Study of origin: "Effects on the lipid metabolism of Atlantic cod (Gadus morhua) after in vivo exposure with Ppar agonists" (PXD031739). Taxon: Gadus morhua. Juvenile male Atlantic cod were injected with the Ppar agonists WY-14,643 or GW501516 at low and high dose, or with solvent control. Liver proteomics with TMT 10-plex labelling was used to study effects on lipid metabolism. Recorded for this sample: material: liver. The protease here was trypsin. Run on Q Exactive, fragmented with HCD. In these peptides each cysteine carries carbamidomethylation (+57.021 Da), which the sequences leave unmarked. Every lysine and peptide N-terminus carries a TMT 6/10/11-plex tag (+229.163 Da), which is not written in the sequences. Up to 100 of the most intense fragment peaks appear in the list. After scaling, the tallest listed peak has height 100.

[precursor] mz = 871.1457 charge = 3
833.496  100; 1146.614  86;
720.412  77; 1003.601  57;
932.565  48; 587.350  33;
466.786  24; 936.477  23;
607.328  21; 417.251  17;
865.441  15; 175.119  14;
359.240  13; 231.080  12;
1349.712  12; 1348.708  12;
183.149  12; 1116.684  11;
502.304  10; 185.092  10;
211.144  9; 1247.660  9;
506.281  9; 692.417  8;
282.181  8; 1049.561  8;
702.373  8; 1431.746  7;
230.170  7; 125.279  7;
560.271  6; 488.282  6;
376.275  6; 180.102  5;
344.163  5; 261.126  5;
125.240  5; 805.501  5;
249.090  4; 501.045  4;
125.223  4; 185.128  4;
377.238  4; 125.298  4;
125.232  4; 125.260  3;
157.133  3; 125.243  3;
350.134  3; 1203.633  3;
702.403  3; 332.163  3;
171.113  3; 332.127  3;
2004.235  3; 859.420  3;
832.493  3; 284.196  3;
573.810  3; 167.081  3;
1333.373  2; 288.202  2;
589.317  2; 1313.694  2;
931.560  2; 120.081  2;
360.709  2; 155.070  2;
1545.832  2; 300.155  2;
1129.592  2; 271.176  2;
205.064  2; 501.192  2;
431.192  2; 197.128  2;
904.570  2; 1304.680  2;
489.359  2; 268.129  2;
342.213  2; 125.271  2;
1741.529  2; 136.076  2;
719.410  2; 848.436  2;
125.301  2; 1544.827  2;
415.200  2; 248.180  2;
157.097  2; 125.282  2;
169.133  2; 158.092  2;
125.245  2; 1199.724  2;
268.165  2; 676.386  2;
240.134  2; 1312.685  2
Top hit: FETLIVALM[Oxidation]TTPLAYDVEALR (confident, 99%)
Formula: C117[13C]4H196N25[15N]O35S
Error: -1.1 ppm
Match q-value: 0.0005
Protein: Annexin (anxa5b, A0A8C5D2B7)
Protein positions: 80-100
Order taken from the database: none
Explained peaks: 833.50: b5, 1146.61: y10, 720.41: b4, 1003.60: b7, 932.57: b6, 587.35: y5, 936.48: y8, 607.33: b3, 865.44: y7, 175.12: y1, 359.24: y3, 231.08: int(M[Oxidation]T-H2O), 1349.71: y12 13C, 1348.71: y12, 183.15: int(PL-CO), 1116.68: b8, 211.14: int(PL), 1247.66: y11, 506.28: b2, 692.42: a4, 282.18: int(PLA), 1049.56: y9, 702.37: y6, 1431.75: y13-CH4SO, 230.17: tag ion, 560.27: int(PLAYD), 488.28: y4, 261.13: int(LM[Oxidation]), 805.50: a5, 249.09: int(M[Oxidation]T), 185.13: int(AL), 377.24: b1, 157.13: int(AL-CO), 350.13: int(AYD), 702.40: b4-H2O, 332.16: int(ALM[Oxidation]), 171.11: int(VA), 284.20: int(IVA), 573.81: y10 2+, 288.20: y2, 589.32: b3-H2O, 120.08: imm F, 1545.83: y14-CH4SO 13C, 300.16: int(TTP), 1129.59: y10-NH3, 271.18: y2-NH3, 904.57: a6, 342.21: y3-NH3, 136.08: imm Y, 1544.83: y14-CH4SO, 158.09: y1-NH3, 1199.72: b9-CH4SO